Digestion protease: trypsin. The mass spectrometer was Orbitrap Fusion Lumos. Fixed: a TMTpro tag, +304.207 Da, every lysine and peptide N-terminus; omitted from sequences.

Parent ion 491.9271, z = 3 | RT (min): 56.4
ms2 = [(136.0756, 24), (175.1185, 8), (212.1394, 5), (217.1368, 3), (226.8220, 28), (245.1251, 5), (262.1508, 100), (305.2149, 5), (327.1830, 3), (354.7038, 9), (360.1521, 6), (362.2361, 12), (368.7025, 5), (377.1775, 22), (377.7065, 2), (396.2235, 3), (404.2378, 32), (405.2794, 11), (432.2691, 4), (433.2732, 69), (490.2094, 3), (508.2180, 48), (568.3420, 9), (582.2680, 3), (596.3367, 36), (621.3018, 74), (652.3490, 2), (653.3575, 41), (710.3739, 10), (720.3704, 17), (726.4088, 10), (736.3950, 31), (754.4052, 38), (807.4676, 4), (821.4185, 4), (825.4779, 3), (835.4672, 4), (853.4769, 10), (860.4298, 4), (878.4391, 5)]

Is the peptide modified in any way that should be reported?
No reportable modification.

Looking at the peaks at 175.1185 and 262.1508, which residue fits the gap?
The difference is 87.0323, which corresponds to serine (S), residue mass 87.0320.

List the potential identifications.
GAYGTVIMDSR (confident, 99%)

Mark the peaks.
175.1185 [y1+], 262.1508 [y2+], 377.1775 [y3+], 508.2180 [y4+], 621.3018 [y5+], 720.3704 [y6+], 821.4185 [y7+], 878.4391 [y8+], 362.2361 [b1+], 433.2732 [b2+], 596.3367 [b3+], 653.3575 [b4+], 754.4052 [b5+], 853.4769 [b6+], 245.1251 [y2-NH3+], 360.1521 [y3-NH3+], 490.2094 [y4-H2O+], 860.4298 [y8-H2O+], 736.3950 [b5-H2O+], 835.4672 [b6-H2O+], 405.2794 [a2+], 568.3420 [a3+], 726.4088 [a5+], 825.4779 [a6+], 136.0756 [Y immonium], 305.2149 [tag ion]

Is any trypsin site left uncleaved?
No missed sites.

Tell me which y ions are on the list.
y1, y2, y3, y4, y5, y6, y7 and y8.

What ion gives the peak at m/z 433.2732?
The peak at m/z 433.2732 is the ion b2+, which here means the first 2 residues (GA), charge 1+.